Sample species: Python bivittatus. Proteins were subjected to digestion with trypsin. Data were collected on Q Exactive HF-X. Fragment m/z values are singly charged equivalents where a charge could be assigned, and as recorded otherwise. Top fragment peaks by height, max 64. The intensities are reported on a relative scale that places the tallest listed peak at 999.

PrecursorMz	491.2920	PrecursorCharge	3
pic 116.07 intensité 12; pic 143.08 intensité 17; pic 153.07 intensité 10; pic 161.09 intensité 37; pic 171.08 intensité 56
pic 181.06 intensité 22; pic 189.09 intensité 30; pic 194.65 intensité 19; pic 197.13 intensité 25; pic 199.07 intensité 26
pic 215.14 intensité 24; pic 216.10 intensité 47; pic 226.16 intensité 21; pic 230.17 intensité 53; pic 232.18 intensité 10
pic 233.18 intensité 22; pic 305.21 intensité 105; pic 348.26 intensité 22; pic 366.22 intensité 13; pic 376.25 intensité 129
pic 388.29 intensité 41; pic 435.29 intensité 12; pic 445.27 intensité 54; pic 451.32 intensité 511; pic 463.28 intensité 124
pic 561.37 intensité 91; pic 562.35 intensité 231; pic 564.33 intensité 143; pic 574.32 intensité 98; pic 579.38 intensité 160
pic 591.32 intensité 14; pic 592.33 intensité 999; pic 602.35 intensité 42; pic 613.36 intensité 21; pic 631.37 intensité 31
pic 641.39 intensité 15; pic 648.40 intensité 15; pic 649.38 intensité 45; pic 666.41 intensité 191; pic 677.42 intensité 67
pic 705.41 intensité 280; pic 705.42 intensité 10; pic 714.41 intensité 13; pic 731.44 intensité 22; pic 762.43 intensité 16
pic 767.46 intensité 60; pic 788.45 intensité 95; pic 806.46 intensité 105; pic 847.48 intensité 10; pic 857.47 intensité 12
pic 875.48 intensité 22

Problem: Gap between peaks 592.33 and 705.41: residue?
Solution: The difference is 113.08, which corresponds to leucine or isoleucine (L/I), residue mass 113.08.

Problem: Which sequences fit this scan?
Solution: (tmtpro)-ASEITSQK(tmtpro)
Reliability: 99%

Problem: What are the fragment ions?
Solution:
592.33	b3
451.32	y1
705.41	b4
562.35	y2-17
666.41	y3
579.38	y2
564.33	a3
376.25	b1
463.28	b2
305.21	intact tag
806.46	b5
574.32	b3-18
788.45	b5-18
561.37	y2-18
677.42	a4
767.46	y4
171.08	int TS-18
445.27	b2-18
216.10	int SQ
649.38	y3-17
161.09	int TS-28
189.09	int TS
197.13	int IT-18
215.14	int IT
875.48	b6-18
348.26	a1
226.16	y1(2+)
648.40	y3-18
435.29	a2